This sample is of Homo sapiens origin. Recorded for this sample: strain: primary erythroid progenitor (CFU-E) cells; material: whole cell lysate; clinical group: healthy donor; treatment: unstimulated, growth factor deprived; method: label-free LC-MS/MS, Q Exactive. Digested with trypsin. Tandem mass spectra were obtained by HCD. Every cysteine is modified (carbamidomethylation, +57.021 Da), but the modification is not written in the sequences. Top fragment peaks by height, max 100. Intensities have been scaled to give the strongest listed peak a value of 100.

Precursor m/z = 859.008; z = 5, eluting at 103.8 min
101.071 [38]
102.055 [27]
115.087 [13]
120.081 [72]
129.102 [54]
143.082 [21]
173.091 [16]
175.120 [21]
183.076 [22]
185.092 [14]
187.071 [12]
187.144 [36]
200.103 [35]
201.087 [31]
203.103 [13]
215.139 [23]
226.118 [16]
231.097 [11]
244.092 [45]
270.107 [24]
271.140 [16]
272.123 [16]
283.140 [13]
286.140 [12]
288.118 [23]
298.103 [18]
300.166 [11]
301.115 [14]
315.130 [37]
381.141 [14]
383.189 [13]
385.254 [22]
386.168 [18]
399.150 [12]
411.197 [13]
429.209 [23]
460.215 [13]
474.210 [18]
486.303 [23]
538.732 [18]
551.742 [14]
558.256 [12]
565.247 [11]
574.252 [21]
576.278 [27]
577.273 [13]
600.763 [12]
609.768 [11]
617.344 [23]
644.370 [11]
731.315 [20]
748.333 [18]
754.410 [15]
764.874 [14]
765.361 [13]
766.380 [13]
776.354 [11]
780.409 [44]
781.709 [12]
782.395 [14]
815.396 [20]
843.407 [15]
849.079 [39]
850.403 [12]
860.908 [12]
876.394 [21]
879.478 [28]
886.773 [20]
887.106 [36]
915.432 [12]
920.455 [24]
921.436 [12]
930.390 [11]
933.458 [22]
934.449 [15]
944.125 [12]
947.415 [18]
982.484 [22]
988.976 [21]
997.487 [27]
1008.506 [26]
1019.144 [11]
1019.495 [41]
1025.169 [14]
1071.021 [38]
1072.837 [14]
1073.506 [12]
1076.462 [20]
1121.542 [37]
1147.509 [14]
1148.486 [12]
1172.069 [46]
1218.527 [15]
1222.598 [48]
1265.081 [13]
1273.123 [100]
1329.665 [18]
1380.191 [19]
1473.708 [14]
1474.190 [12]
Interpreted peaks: 175.120: y1 +R; 385.254: y3 +PL; 486.303: y4 +T; 617.344: y5 +M; 780.409: y6 +Y; 879.478: y7 +V; 1008.506: y8 +E; 754.410: y12^2+; 933.458: y15^2+ +NED; 997.487: y16^2+ +Q; 1071.021: y17^2+ +F; 1121.542: y18^2+ +T; 1172.069: y19^2+ +T; 781.709: y19^3+; 1222.598: y20^2+ +T; 815.396: y20^3+; 1273.123: y21^2+ +T; 849.079: y21^3+; 1329.665: y22^2+ +L; 886.773: y22^3+; 1380.191: y23^2+ +T; 920.455: y23^3+; 944.125: y24^3+ +A; 982.484: y25^3+ +D; 1025.169: y26^3+ +Q; 300.166: b3 +GNK; 429.209: b4 +E; 576.278: b5 +F; 748.333: b7 +GD; 876.394: b8 +Q; 947.415: b9 +A; 474.210: b9^2+; 1076.462: b10 +E; 538.732: b10^2+; 1147.509: b11 +A; 574.252: b11^2+; 1218.527: b12 +A; 609.768: b12^2+; 731.315: b14^2+ +QD; 988.976: y16-NH3^2+; 283.140: b3-NH3; 411.197: b4-H2O; 558.256: b5-H2O; 930.390: b9-NH3; 565.247: b11-H2O^2+; 600.763: b12-H2O^2+; 915.432: b18-H2O^2+; 1073.506: precursor^4+; 115.087: int AA-CO; 143.082: int AA; 173.091: int AT; 183.076: int AE-H2O; 185.092: int TT-H2O; 187.071: int DA; 187.144: int TL-CO; 200.103: int QA; 201.087: int AE; 203.103: int TT; 215.139: int TL; 244.092: int DQ; 270.107: int DAT-H2O; 271.140: int AAQ; 272.123: int AEA; 288.118: int DAT; 301.115: int GDQ; 315.130: int DQA; 386.168: int AAQD; 101.071: Q immonium; 102.055: E immonium; 120.081: F immonium; 887.106: y22^3+ isotope
Putative peptide: GNKEFGDQAEAAQDATLTTTTFQNEDEKNKEVYMTPLR
How sure: 0.99
Lower-ranked matches: -
Formula: C182H284N50O68S
Explained intensity: 79%
Backbone bonds with an ion: 28 of 37
Organism: Homo sapiens
Order not fixed by the main ion series: G1-K3, G6-D7, N24-D26, E27-K30, P36-L37